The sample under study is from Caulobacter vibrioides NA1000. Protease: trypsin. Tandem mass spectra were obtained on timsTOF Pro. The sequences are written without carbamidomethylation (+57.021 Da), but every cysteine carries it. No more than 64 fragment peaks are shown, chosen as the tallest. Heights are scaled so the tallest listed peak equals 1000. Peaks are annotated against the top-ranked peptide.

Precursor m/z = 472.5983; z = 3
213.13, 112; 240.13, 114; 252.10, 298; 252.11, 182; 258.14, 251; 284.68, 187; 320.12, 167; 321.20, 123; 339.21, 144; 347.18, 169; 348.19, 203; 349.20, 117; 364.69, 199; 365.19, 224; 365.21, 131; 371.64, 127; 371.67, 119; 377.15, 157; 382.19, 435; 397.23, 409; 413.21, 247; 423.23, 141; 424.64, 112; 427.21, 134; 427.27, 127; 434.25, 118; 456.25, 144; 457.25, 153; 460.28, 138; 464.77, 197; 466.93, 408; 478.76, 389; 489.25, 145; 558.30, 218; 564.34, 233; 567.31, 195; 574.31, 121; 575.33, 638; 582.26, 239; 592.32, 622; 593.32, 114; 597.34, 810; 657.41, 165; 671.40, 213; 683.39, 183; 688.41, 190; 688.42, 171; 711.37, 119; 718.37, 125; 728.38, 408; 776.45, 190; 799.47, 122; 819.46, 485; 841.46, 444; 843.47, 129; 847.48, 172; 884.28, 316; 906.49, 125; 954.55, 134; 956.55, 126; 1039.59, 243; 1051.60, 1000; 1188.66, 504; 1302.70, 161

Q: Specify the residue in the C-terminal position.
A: It is lysine (K).

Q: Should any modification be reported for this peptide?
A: Negative.

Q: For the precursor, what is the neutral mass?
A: Take the m/z, subtract 1.00728, multiply what remains by 3, and you get 1414.773 Da.

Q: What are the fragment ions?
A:
y_4 460.28
y_5 597.34
y_6 728.38
y_6 2+ 364.69
y_7 841.46
y_8 954.55
y_9 1051.60
y_10 1188.66
y_11 1302.70
b_3 365.19
b_5 575.33
b_6 688.41
b_7 819.46
b_8 2+ 478.76
y_2-H2O 258.14
b_3-H2O 347.18
b_5-NH3 558.30
b_6-NH3 671.40
precursor-NH3 3+ 466.93
internal-NH 252.11
internal-LMH 382.19

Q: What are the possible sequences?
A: LNHPLLMHIAEK
Confidence: almost certain